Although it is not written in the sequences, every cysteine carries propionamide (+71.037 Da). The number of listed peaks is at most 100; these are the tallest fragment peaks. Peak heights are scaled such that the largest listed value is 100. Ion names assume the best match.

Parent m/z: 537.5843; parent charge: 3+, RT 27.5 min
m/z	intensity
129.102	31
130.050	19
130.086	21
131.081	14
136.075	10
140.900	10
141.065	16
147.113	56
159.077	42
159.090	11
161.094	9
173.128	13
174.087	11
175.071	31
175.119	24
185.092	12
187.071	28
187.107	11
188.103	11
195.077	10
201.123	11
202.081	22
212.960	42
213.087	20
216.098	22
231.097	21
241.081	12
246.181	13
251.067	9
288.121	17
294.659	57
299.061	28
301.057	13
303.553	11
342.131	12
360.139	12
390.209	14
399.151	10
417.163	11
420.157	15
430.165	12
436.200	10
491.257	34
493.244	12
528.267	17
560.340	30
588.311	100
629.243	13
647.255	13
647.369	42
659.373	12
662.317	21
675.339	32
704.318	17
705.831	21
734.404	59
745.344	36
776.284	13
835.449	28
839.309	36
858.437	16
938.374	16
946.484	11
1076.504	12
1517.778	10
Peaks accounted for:
mz,ion
147.113,y1+ +K
246.181,y2+ +V
560.340,y5+ +SNL
647.369,y6+ +S
734.404,y7+ +S
835.449,y8+ +T
662.317,y12++
159.077,b2+ +TG
288.121,b3+ +E
417.163,b4+ +E
647.255,b6+ +TE
776.284,b7+ +E
129.102,y1-H2O+
130.086,y1-NH3+
946.484,y9-H2O+
1076.504,y10-NH3+
141.065,b2-H2O+
399.151,b4-H2O+
629.243,b6-H2O+
131.081,a2+
342.131,internal EET-H2O
360.139,internal EET
Possible identities: {"TGEETEETSSSNLVK": 0.99}
Cleavages seen: 10 of 14; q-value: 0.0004; Measured neutral mass: 1609.731 Da

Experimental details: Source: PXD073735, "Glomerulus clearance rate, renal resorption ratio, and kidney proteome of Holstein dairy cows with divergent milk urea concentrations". Sampled organism(s): Bos taurus. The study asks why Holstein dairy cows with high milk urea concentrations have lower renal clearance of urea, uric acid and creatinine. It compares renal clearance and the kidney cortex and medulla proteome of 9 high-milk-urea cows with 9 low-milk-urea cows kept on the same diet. Experimental condition: strain: German Holstein; material: kidney cortex and medulla; medium: total mixed ration, 15% crude protein. The protease used was trypsin. Spectra from Q Exactive HF.